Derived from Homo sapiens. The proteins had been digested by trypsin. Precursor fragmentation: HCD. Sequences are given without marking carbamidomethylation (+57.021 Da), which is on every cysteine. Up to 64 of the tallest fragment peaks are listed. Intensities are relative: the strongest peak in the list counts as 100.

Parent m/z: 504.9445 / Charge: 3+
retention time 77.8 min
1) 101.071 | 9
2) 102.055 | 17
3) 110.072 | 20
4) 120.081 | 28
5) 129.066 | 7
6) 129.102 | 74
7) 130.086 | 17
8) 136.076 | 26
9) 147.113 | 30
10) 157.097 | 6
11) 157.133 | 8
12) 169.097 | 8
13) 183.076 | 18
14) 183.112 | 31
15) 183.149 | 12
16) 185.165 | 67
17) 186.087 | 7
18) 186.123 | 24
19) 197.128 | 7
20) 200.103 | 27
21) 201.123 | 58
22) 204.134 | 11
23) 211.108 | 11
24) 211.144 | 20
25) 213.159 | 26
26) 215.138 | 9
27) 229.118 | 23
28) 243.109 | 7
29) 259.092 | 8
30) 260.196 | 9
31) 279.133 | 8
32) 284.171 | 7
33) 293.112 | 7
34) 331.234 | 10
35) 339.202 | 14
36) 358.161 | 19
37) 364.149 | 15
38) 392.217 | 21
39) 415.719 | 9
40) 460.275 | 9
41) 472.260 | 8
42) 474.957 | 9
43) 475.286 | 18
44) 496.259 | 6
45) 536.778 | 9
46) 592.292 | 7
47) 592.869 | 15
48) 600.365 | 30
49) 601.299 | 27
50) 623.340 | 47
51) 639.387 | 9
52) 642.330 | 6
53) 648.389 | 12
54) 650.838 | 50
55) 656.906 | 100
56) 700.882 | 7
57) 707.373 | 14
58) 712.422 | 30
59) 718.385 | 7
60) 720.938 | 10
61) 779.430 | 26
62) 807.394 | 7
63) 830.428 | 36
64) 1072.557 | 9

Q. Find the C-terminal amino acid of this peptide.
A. The residue is lysine (K).

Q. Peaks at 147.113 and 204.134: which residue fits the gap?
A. Gap of 57.021 observed, consistent with residue mass 57.021 for glycine (G).

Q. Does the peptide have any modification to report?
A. No.

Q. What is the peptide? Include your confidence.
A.
  VLVEEIPRNQMGK [99%]

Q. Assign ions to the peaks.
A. y1 at 147.113, y2 at 204.134, y7 at 830.428, y7++ at 415.719, y8++ at 472.260, y9 at 1072.557, y9++ at 536.778, y10++ at 601.299, y11++ at 650.838, y12++ at 707.373, b2 at 213.159, y1-H2O at 129.102, y1-NH3 at 130.086, y2-H2O at 186.123, y10-H2O++ at 592.292, y11-NH3++ at 642.330, a2 at 185.165, internal VEE at 358.161, internal PRNQ at 496.259, imm Q at 101.071, imm E at 102.055

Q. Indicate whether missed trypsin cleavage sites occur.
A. Yes; the enzyme missed 1, after R8.

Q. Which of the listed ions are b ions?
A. b2.